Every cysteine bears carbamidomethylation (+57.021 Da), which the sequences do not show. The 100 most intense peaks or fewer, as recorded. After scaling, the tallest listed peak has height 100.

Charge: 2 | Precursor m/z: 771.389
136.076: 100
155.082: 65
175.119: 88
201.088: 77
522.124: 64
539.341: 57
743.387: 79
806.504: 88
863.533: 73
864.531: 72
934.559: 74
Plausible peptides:
#1 AEYDEAGPGIVHRK, probable
Modifications: none
Calculated monoisotopic mass: 1540.7634 Da
Bond coverage: 5 of 13
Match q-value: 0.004
Observed mass: 1540.763 Da
Order not shown by the fragments: A1-E2, Y3-E5, P8-I10, V11-K14
Annotated peaks:
136.076  immonium Y
155.082  int GP
201.088  b2
539.341  y4
806.504  y7
863.533  y8
864.531  y8 M+1
934.559  y9

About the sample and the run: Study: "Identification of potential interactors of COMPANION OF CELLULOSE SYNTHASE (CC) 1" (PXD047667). This one is from Arabidopsis thaliana. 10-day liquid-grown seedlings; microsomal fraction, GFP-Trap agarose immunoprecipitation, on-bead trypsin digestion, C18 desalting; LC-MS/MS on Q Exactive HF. Recorded for this sample: material: seedlings; time: 10 days growth; medium: liquid half-strength Murashige and Skoog with 1% sucrose; extract: microsomal fraction, anti-GFP immunoprecipitation. Proteolytic enzyme: trypsin. Mass spectrometer Q Exactive HF, fragmentation HCD.